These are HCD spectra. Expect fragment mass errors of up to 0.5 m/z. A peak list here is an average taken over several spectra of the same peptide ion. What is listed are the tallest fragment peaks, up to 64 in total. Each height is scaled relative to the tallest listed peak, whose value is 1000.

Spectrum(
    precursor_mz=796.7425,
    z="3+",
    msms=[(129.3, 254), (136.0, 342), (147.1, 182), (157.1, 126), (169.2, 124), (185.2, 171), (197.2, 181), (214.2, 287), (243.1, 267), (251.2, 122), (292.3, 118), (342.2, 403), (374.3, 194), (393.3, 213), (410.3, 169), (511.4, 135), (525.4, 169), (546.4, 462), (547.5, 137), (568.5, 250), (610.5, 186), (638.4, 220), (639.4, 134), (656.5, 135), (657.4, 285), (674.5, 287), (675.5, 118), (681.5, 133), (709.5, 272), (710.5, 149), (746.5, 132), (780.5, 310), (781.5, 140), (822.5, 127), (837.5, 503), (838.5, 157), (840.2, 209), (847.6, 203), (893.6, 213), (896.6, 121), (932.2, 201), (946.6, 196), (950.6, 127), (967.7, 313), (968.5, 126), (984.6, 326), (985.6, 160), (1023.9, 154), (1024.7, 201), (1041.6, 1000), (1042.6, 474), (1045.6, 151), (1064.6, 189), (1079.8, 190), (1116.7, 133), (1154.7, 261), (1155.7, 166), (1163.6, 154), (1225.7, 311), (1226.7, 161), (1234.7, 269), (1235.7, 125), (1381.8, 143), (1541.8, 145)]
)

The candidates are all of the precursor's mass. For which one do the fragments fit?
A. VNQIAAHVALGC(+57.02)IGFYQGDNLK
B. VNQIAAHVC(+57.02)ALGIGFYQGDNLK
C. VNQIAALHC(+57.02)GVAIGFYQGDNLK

Answer: C
Matched b and y ions per candidate: 18 for A, 17 for B and 24 for C.

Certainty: 99%
Identified fragments: y9 at 1041.6, y7 at 837.5, y9 M+1 at 1042.6, y5 at 546.4, b3 at 342.2, immonium Y at 136.0, y8 at 984.6, y18^2 at 967.7, y11 at 1225.7, b2 at 214.2, y6 at 674.5, y6-17 at 657.4, b12 at 1234.7, y10 at 1154.7, y15^2 at 840.2, b8 at 847.6, y17^2 at 932.2, y3 at 374.3, b10 at 1064.6, y1 at 147.1, b2-17 at 197.2, y10 M+1 at 1155.7, y11 M+1 at 1226.7, y8 M+1 at 985.6, y7 M+1 at 838.5, b11 at 1163.6, y14 at 1541.8, y13 at 1381.8, y5 M+1 at 547.5, y6-18 at 656.5, b18^2 at 950.6, b12 M+1 at 1235.7, y16^2 at 896.6, y6 M+1 at 675.5